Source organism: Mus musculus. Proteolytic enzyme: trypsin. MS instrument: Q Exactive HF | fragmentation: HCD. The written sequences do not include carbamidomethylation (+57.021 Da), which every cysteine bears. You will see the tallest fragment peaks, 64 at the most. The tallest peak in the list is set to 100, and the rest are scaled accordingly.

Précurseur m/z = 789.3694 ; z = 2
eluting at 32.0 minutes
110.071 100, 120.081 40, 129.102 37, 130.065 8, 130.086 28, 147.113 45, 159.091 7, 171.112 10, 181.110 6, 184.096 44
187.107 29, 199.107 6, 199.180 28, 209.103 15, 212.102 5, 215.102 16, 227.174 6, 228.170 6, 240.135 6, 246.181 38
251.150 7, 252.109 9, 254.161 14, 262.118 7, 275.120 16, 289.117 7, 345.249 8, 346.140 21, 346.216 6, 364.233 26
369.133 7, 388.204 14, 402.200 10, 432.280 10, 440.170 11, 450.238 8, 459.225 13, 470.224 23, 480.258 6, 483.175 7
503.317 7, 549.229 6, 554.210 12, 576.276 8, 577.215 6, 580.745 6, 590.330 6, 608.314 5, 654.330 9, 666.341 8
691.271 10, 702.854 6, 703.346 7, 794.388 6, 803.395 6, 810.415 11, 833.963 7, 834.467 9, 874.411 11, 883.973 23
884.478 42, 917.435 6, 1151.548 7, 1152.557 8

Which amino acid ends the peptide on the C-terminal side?
Residue: lysine (K).

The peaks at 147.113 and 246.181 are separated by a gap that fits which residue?
The distance between the peaks is 99.068, which fits the residue mass of valine (V), 99.068.

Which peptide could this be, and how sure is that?
DVFNK[Succinyl]GYGFGM[Oxidation]VK, probability 99%

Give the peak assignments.
120.081: imm F, 129.102: y1-18, 130.086: y1-17, 147.113: y1, 187.107: a2, 215.102: b2, 228.170: y2-18, 246.181: y2, 262.118: internal GFG, 450.238: y4, 590.330: y6-64, 654.330: y6, 810.415: y8-64, 874.411: y8

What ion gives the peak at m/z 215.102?
For m/z 215.102, the assignment is b2: the first 2 residues (DV), charge 1+.

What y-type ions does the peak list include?
y1, y2, y4, y6 and y8.

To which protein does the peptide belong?
Non-selective voltage-gated ion channel VDAC3 (Vdac3, Q60931), residues 16 to 28.

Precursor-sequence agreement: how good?
Compared with the calculated m/z (789.3689), the error amounts to +0.7 ppm.